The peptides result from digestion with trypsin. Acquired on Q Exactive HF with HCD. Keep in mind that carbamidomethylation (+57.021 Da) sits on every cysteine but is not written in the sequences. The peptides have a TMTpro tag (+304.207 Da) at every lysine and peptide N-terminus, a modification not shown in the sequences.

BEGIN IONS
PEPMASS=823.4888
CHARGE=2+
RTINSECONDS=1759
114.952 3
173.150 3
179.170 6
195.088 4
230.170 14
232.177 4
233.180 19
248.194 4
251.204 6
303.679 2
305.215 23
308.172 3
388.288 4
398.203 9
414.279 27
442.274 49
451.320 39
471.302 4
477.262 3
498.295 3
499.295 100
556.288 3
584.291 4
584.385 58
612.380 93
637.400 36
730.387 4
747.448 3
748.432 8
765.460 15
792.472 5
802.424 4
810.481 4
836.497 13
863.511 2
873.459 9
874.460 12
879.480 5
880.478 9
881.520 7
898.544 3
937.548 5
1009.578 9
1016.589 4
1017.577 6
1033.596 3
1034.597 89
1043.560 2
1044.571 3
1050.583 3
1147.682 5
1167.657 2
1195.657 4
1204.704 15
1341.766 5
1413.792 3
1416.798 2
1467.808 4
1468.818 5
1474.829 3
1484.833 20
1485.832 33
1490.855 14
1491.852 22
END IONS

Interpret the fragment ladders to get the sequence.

Precursor m/z 823.4888 at 2+ works out to 1644.963 Da neutral mass.

y series from the C-terminal end, starting value H2O + H+ (19.018):
y1 451.320: +432.302 = K(+304.21)
y2 637.400: +186.080 = W
y3 765.460: +128.060 = Q
y4 836.497: +71.037 = A
y5 937.548: +101.051 = T
y6 1034.597: +97.049 = P
y7 1147.682: +113.085 = L/I
y8 1204.704: +57.022 = G
The whole peptide (MH+) lies 441.27 above the last y ion, matching H with the terminal +304.21

Beginning at a proton (1.007), read the b ions from the N-terminus:
b1 442.274: +441.267 = H with the terminal +304.21
b2 499.295: +57.021 = G
b3 612.380: +113.085 = L/I
b5 810.481: +198.101 = a gap that may be P + T (this step gives no order)
b6 881.520: +71.039 = A
b7 1009.578: +128.058 = Q
b8 1195.657: +186.079 = W
MH+ less water exceeds the last b ion by 432.30, corresponding to K(+304.21)

The matched sequence, HGIPTAQWK, has a theoretical mass of 1644.960 Da. The steps do not tell L from I, so the letters chosen there are not shown by the ladders.

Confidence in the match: almost certain
Peak annotations: intact tag 305.215, internal PTAQ 398.203, a1 414.279, b1 442.274, y1 451.320, a2 471.302, b2 499.295, a3 584.385, b3 612.380, y2 637.400, y3-H2O 747.448, y3-NH3 748.432, y3 765.460, b5-H2O 792.472, b5 810.481, y4 836.497, b6-H2O 863.511, b6 881.520, y5 937.548, b7 1009.578, y6-H2O 1016.589, y6-NH3 1017.577, y6 1034.597, y7 1147.682, a8 1167.657, b8 1195.657, y8 1204.704